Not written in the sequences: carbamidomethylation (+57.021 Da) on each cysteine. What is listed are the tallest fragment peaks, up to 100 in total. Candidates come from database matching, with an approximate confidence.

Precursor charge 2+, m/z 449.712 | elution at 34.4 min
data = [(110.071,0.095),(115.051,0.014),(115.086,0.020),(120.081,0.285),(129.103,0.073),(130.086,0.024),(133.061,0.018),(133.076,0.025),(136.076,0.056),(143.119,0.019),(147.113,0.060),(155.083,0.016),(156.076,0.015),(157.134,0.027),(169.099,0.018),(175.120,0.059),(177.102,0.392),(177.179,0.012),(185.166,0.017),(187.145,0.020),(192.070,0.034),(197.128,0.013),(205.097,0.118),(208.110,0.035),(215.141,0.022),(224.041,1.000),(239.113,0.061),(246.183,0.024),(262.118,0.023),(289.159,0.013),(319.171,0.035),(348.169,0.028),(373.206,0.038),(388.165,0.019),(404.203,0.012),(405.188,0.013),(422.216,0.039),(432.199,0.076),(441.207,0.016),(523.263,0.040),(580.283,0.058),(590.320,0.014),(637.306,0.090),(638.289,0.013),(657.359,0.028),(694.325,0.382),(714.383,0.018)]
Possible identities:
1) GFGGGGFGSR, 0.99
PTMs: none
Chemical formula: C39H55N13O12
Intensity explained: 42%
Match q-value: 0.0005
From protein: Keratin, type II cytoskeletal 2 epidermal (KRT2, P35908)
Organism: Homo sapiens
Observed mass: 897.409 Da
Specificity: one end was not made by the enzyme
Explained peaks: {"a2": 177.102, "y8": 694.325, "imm(F)": 120.081, "b2": 205.097, "y7": 637.306, "y1": 175.120, "y6": 580.283, "y5": 523.263, "y3": 319.171, "b3": 262.118, "int. GG": 115.051}

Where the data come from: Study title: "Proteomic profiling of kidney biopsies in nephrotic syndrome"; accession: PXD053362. This sample is of Homo sapiens origin. Experimental condition: material: laser-microdissected kidney biopsy tissue (FFPE); clinical group: idiopathic nephrotic syndrome. Proteolysis was carried out with trypsin. Fragmentation by HCD; spectra measured on Orbitrap Exploris 480.